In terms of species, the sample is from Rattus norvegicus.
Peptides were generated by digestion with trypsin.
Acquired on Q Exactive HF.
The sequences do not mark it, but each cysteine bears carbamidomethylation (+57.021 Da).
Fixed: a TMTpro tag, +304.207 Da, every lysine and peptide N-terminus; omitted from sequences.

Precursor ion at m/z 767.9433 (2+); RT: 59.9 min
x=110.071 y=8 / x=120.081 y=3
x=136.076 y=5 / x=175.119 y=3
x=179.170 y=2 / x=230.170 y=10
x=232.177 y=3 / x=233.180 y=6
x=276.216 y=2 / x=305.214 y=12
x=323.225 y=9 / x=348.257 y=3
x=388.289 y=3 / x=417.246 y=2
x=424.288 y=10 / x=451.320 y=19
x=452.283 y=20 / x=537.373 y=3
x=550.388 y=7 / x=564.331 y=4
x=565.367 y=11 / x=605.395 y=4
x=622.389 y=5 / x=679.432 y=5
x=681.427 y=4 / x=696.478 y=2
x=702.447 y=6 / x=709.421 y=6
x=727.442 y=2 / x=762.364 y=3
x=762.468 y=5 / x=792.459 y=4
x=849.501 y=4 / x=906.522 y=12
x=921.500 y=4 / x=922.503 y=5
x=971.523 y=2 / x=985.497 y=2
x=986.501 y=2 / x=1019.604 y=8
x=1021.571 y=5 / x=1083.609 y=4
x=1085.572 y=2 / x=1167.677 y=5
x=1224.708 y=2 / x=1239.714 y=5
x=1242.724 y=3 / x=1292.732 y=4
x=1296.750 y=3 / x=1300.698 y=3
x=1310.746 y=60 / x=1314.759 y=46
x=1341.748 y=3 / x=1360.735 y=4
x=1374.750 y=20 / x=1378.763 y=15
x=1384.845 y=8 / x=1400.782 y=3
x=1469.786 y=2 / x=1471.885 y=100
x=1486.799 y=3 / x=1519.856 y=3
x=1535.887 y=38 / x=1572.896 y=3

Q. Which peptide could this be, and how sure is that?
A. FLGSM[+15.9949]EVK
Match confidence: 99%

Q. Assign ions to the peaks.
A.
120.08: imm. F
305.21: whole tag
424.29: a1
451.32: y1
452.28: b1
537.37: a2
550.39: y2
565.37: b2
622.39: b3
679.43: y3
681.43: a4
709.42: b4
762.47: y4-CH4SO
792.46: b5-CH4SO
849.50: y5-CH4SO
906.52: y6-CH4SO
921.50: b6-CH4SO
985.50: b6
986.50: b6 isotope
1019.60: y7-CH4SO
1083.61: y7

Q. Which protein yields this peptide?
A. Adaptor protein, phosphotyrosine interacting with PH domain and leucine zipper 1 (Appl1, A0ABK0M7T7), residues 518 to 525.

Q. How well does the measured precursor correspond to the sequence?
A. The calculated m/z is 767.9434, so the error is -0.1 ppm.